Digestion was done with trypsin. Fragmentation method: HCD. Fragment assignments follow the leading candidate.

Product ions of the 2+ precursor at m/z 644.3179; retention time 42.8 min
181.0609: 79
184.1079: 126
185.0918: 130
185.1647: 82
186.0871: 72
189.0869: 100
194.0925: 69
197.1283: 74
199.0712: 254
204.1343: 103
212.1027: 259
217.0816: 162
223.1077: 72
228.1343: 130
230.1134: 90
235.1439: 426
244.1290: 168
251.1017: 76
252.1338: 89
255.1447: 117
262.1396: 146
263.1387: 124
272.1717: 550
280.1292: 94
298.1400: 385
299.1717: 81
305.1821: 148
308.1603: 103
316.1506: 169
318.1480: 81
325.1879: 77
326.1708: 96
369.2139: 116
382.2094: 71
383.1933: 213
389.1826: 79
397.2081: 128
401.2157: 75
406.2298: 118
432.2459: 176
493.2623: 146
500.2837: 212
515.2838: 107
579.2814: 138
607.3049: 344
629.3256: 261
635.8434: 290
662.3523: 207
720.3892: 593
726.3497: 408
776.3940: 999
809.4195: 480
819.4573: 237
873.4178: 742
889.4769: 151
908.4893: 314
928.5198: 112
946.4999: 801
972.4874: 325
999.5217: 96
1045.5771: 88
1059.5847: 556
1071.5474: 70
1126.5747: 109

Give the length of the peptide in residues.
11 residues in total.

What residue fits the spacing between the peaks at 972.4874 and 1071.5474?
A difference of 99.0600 is observed; it matches valine (V), residue mass 99.0684.

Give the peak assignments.
189.0869  a2+
199.0712  b2-H2O+
217.0816  b2+
244.1290  y2-H2O+
262.1396  y2+
298.1400  b3-H2O+
316.1506  b3+
318.1480  internal M[Oxidation]GI
397.2081  b4-H2O+
432.2459  y4+
515.2838  y5-CH4SO+
579.2814  y5+
662.3523  y6-CH4SO+
726.3497  y6+
809.4195  y7-CH4SO+
873.4178  y7+
908.4893  y8-CH4SO+
972.4874  y8+
1071.5474  y9+

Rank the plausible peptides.
ESVVFFM[Oxidation]GIDK
Probability correct: 99%
Could also be: none
Further peaks fit a co-eluting peptide: QTIGIFEVEPR (2+, m/z 644.85): b2+ 230.1134, y2+ 272.1717, y3+ 401.2157, y4+ 500.2837, y5+ 629.3256, y6+ 776.3940, y7+ 889.4769, y8+ 946.4999, y9+ 1059.5847